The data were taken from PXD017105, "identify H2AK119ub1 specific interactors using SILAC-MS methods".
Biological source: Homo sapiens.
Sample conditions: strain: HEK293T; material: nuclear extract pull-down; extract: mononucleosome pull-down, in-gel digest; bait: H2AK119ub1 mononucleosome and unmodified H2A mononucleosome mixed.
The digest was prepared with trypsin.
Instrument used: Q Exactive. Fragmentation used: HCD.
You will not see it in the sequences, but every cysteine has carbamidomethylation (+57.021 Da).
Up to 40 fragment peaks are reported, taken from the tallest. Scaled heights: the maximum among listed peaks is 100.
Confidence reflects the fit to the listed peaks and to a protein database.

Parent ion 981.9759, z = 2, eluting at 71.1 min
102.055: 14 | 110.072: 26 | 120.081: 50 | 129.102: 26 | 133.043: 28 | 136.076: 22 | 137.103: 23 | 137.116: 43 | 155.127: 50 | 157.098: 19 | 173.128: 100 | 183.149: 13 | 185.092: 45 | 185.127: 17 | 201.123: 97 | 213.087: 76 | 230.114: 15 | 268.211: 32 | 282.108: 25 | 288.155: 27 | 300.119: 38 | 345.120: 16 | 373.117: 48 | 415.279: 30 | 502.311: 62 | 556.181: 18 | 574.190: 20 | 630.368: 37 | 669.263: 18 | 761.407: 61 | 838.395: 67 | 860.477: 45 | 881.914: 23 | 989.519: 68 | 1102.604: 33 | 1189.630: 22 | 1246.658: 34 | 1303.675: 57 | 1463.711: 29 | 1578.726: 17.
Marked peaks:
imm E 102.06
imm F 120.08
imm C(cam) 133.04
y1-H2O+ 137.12
y1+ 155.13
internal SP-CO 157.10
a2+ 173.13
internal SP 185.09
b2+ 201.12
internal PD 213.09
y2+ 268.21
internal SPD-H2O 282.11
b3+ 288.16
internal SPD 300.12
internal PDC 373.12
y3+ 415.28
y4+ 502.31
internal PDCGGS 574.19
y5+ 630.37
y6+ 761.41
y15++ 838.40
y7+ 860.48
y16++ 881.91
y8+ 989.52
y9+ 1102.60
y10+ 1189.63
y11+ 1246.66
y12+ 1303.68
y13+ 1463.71
y14+ 1578.73
Possible identities:
- SLSPDCGGSIEVMQSFLK(+8.01) [confident, 99%]
Modifications: a heavy SILAC label on K18; Elemental formula: C77[13C]6H135N19[15N]2O29S2; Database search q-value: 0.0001; Protein: WD repeat-containing protein 36 (WDR36, Q8NI36); Observed mass: 1961.937 Da